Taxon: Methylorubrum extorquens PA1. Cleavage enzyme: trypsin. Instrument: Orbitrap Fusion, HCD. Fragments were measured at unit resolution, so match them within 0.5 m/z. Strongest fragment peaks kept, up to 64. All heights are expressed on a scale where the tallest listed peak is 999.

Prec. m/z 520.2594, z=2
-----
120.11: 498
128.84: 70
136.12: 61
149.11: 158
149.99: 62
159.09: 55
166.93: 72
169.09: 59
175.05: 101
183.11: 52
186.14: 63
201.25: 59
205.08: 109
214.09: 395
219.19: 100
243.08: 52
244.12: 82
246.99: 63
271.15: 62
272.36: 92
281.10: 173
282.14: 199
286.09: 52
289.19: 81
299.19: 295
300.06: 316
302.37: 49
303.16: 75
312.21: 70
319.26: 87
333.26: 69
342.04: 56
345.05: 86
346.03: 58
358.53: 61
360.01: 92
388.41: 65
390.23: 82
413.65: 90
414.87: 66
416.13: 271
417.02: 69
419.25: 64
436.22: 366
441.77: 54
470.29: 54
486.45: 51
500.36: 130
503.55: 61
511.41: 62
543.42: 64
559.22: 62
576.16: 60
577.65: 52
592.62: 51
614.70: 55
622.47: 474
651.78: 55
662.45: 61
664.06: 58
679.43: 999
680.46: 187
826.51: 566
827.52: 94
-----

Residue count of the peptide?
Residue count: 9.

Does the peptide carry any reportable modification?
No, there is none to report.

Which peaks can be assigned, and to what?
175.05 → y1 +R
289.19 → y2 +N
436.22 → y3 +F
622.47 → y4 +W
679.43 → y5 +G
826.51 → y6 +F
413.65 → y6++
214.09 → b3 +GGV
271.15 → y2-H2O
419.25 → y3-NH3
186.14 → a3
333.26 → a4
390.23 → a5
120.11 → imm. F
159.09 → imm. W
680.46 → y5 13C
827.52 → y6 13C

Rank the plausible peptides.
GGVFGWFNR
Estimated confidence: 0.99